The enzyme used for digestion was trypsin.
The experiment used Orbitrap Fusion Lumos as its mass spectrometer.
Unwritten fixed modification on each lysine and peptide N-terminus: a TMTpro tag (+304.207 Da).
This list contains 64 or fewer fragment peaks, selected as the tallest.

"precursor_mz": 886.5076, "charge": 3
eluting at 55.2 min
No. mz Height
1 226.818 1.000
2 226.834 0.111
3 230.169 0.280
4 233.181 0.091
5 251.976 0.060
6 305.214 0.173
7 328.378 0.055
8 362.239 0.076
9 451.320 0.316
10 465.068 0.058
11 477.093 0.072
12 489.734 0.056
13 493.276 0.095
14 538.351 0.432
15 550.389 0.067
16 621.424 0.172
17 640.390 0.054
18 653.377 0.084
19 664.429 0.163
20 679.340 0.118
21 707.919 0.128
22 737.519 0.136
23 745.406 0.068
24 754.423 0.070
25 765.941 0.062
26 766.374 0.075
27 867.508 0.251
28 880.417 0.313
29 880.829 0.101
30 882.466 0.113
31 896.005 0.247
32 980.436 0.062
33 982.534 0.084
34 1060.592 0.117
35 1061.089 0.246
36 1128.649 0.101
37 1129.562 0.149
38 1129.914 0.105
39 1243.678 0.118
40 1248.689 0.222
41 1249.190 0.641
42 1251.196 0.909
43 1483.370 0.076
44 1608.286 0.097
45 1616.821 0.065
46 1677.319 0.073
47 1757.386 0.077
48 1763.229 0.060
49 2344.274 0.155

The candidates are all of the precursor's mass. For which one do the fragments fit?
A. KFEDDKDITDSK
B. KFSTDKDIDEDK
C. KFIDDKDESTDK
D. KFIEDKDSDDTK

Best fit: A
How many b and y ions match? 12 for A, 2 for B, 3 for C and 2 for D.

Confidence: very strong, 99%
Annotation:
305.21,intact tag
451.32,y1
538.35,y2
653.38,y3
707.92,y7++
737.52,b1
754.42,y4
867.51,y5
880.83,p-NH3+++
896.01,b7++
982.53,y6
1060.59,b10++
1061.09,b10++ 13C
1128.65,b4
1243.68,b5